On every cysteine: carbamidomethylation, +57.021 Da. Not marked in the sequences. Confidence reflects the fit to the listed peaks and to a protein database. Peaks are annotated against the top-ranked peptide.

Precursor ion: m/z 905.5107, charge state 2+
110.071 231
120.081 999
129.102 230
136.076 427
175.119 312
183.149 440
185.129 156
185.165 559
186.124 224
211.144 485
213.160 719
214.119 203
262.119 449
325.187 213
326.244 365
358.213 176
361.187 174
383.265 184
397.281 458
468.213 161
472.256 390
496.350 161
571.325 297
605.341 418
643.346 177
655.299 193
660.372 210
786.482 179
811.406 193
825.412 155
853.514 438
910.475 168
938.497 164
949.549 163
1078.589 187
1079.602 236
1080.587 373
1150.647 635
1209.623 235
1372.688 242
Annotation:
y6: 660.372
b2 +VI: 213.160
b3 +I: 326.244
b4 +A: 397.281
b5 +V: 496.350
b8 +NKD: 853.514
b10 +PE: 1079.602
b11 +A: 1150.647
y6-17: 643.346
a2: 185.165
int PI-28: 183.149
int IA: 185.129
int VN-28: 186.124
int PI: 211.144
int VN: 214.119
int FN: 262.119
int PIF: 358.213
int FNV: 361.187
int PIFN: 472.256
int PIFNV: 571.325
imm. F: 120.081
Match: VIIAVNKDPEAPIFNVA
Conf.: fairly high, 90%
Alternative assignments: -
Modified residues: none
Chemical formula: C84H136N20O24
Theoretical neutral mass: 1809.0036 Da
Error: +1.8 ppm
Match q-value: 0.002
Residues the ladder does not order: V1-I2, N6-D8, P9-E10, P12-A17

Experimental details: Peptides were generated by digestion with trypsin. Tandem mass spectra were obtained on Orbitrap Exploris 480 by means of HCD fragmentation.